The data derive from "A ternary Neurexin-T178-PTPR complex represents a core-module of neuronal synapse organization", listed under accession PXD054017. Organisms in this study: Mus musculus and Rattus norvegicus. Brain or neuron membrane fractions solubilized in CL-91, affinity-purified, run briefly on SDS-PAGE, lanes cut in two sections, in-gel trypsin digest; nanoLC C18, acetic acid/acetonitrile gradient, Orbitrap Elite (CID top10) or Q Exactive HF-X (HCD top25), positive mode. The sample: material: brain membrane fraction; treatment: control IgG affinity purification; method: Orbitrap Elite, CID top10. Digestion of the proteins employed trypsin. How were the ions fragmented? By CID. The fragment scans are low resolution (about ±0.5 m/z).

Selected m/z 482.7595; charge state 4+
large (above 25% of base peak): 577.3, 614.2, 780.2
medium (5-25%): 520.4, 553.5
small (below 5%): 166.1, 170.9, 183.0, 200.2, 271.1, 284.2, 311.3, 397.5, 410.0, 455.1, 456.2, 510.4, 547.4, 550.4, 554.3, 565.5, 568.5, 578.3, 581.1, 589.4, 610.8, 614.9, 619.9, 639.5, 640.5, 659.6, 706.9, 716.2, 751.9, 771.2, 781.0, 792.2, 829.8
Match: AQAVGALKEEYEELLHK
Conf.: firm
Chemical formula: C86H138N22O28 | Error: +2.0 ppm | Bond coverage: 6 of 16 | Protein: Myosin phosphatase Rho-interacting protein (Mprip, Q5SWZ5) | Protein positions: 1724-1740 | Species: Mus musculus
Matched peaks: 577.3 y15+++; 780.2 y13++; 553.5 y14+++; 520.4 y13+++; 716.2 y11++; 619.9 y16+++; 200.2 b2; 659.6 y10++; 183.0 b2-NH3